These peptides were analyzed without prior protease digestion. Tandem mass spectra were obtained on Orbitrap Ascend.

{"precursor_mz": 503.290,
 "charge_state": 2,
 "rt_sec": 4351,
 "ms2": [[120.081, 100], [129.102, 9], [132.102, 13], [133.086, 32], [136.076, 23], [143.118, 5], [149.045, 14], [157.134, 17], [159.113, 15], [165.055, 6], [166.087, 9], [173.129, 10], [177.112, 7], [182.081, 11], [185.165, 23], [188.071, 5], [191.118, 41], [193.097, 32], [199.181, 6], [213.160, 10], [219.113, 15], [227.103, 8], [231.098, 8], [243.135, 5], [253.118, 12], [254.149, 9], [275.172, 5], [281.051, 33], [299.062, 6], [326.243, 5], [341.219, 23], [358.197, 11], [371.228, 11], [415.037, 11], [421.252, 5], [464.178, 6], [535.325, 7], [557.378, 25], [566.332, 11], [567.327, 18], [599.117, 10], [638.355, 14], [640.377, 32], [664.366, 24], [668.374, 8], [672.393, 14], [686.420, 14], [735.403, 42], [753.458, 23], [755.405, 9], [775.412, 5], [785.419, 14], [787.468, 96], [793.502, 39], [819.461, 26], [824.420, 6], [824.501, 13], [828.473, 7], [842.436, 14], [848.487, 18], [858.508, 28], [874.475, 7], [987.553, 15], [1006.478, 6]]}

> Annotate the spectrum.
120.081 [immonium F], 132.102 [y1], 191.118 [a2], 213.160 [y2-H2O], 219.113 [b2], 557.378 [y5], 686.420 [y6], 775.412 [b7], 787.468 [y7], 858.508 [y8], 874.475 [b8]

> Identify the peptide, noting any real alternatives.
FATEVRAVI
ID confidence: almost certain
Looks chimeric with: GTLAEFIQK, charge 2, m/z 503.78; its peaks: 275.172 [y2], 535.325 [y4], 664.366 [y5], 735.403 [y6], 848.487 [y7]